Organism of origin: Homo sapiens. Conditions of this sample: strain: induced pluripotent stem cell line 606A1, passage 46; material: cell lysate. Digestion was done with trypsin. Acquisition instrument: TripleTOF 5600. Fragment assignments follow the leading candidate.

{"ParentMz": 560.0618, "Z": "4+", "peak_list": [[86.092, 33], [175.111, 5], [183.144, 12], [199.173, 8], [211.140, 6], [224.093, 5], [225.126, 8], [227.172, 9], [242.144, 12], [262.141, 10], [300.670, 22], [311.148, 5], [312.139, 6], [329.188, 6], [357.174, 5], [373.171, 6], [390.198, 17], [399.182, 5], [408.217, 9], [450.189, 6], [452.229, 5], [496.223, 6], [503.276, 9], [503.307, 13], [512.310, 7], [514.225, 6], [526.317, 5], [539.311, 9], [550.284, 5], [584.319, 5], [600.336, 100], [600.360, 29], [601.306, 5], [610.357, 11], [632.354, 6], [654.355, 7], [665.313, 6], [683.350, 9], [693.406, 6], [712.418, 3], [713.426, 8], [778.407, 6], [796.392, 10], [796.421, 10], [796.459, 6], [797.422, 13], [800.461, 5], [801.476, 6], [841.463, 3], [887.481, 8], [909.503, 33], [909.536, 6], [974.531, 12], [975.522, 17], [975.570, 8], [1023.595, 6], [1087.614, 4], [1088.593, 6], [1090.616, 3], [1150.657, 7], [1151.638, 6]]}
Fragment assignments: {"y5": 600.34, "y6": 713.43, "y7": 800.46, "y8": 887.48, "y9": 974.53, "y10": 1087.61, "b2": 227.17, "b6": 539.31, "b7": 610.36, "b9": 796.42, "b10": 909.50, "b12": 1150.66, "y13-H2O(2+)": 712.42, "y16-NH3(2+)": 841.46, "b9-H2O": 778.41}
Best hit: LLGPSAAADILQLSSSLPLQSR
Posterior probability: 0.99
Mods: none | Elemental formula: C98H169N27O32 | Mass error: -11.0 ppm | Intensity explained: 36% | Bonds covered: 11 of 21 | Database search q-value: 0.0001 | Protein's organism: Homo sapiens | Stretches of unproven order: G3-A6, A8-D9, L11-Q12, P18-R22